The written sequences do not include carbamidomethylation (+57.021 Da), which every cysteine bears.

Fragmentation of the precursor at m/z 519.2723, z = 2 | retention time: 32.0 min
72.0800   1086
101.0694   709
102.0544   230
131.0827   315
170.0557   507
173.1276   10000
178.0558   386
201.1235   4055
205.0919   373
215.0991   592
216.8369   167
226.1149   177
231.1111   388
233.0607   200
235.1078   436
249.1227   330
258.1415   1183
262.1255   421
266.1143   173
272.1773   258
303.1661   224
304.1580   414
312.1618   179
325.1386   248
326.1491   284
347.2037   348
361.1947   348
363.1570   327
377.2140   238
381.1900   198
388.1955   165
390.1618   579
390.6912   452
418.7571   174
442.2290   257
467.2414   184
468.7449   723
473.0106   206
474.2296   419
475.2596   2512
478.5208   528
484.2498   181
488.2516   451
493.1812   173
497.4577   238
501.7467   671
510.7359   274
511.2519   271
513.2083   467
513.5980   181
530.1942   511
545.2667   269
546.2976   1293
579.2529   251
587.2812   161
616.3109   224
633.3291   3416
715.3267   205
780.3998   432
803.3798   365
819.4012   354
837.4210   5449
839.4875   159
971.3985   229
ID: TVGFSAGAATR - 99%
PTMs: none
Elemental formula: C44H72N14O15
Calculated monoisotopic mass: 1036.5302 Da
Precursor error: -0.1 ppm
Intensity explained: 68%
Bond coverage: 7 of 10
Source protein: dolichyl-phosphooligosaccharide-protein glycotransferase (stt3, I3R4Y8)
Taxon: Haloferax mediterranei
Precursor neutral mass: 1036.530 Da
Residues whose order the peaks leave open: G7-A8, A9-R11
Labelled peaks:
72.0800   1086 (Imm-V)
101.0694   709 (n/a)
102.0544   230 (n/a)
131.0827   315 (n/a)
170.0557   507 (n/a)
173.1276   10000 (a2)
178.0558   386 (n/a)
201.1235   4055 (b2)
205.0919   373 (n/a)
215.0991   592 (n/a)
216.8369   167 (n/a)
226.1149   177 (n/a)
231.1111   388 (n/a)
233.0607   200 (n/a)
235.1078   436 (int. FS)
249.1227   330 (n/a)
258.1415   1183 (b3)
262.1255   421 (n/a)
266.1143   173 (n/a)
272.1773   258 (n/a)
303.1661   224 (n/a)
304.1580   414 (n/a)
312.1618   179 (n/a)
325.1386   248 (n/a)
326.1491   284 (n/a)
347.2037   348 (y3)
361.1947   348 (n/a)
363.1570   327 (n/a)
377.2140   238 (n/a)
381.1900   198 (n/a)
388.1955   165 (n/a)
390.1618   579 (n/a)
390.6912   452 (n/a)
418.7571   174 (n/a)
442.2290   257 (n/a)
467.2414   184 (n/a)
468.7449   723 (y10++)
473.0106   206 (n/a)
474.2296   419 (b5-H2O)
475.2596   2512 (y5)
478.5208   528 (n/a)
484.2498   181 (n/a)
488.2516   451 (n/a)
493.1812   173 (n/a)
497.4577   238 (n/a)
501.7467   671 (n/a)
510.7359   274 (n/a)
511.2519   271 (n/a)
513.2083   467 (n/a)
513.5980   181 (n/a)
530.1942   511 (n/a)
545.2667   269 (b6-H2O)
546.2976   1293 (y6)
579.2529   251 (n/a)
587.2812   161 (n/a)
616.3109   224 (y7-NH3)
633.3291   3416 (y7)
715.3267   205 (n/a)
780.3998   432 (y8)
803.3798   365 (n/a)
819.4012   354 (y9-H2O)
837.4210   5449 (y9)
839.4875   159 (n/a)
971.3985   229 (n/a)

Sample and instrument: The sample material stems from Haloferax mediterranei ATCC 33500. Experimental condition: strain: R-4 (ATCC 33500); material: membrane fraction (detergent micelles); genotype: wild type; treatment: anaerobic with 50 mM nitrate (denitrifying); time: 6 days anaerobic incubation; medium: 20% salt water with 0.5% yeast extract; extract: Triton X-100 solubilised membrane proteins; method: reversed-phase peptide LC, positive ESI QTOF, Auto MS/MS. Proteolysis: trypsin. Peptide fragmentation: CID.